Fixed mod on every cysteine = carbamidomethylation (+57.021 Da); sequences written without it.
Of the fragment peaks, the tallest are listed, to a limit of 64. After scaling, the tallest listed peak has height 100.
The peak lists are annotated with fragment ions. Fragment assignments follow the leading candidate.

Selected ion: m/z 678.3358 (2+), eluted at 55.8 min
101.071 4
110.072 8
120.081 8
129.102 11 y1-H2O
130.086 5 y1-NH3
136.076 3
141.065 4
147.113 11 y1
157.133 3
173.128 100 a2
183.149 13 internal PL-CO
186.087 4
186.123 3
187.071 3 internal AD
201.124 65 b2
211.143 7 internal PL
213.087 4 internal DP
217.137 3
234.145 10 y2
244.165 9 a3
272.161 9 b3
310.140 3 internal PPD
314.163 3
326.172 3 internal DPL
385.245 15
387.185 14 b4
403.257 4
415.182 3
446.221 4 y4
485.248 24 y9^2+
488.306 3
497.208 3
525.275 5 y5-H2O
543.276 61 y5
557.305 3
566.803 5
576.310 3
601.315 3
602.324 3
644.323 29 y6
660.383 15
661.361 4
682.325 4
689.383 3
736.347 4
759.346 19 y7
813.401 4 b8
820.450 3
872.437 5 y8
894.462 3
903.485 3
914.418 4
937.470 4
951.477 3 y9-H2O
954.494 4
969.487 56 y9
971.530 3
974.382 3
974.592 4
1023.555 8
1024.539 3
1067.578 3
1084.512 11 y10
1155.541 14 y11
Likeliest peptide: SLADPLDTPPDSK (prob. 99%)
Observed mass: 1354.657 Da

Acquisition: Material from Homo sapiens was analysed. Recorded for this sample: method: Q Exactive, LC-MS/MS. The fragmentation method was HCD.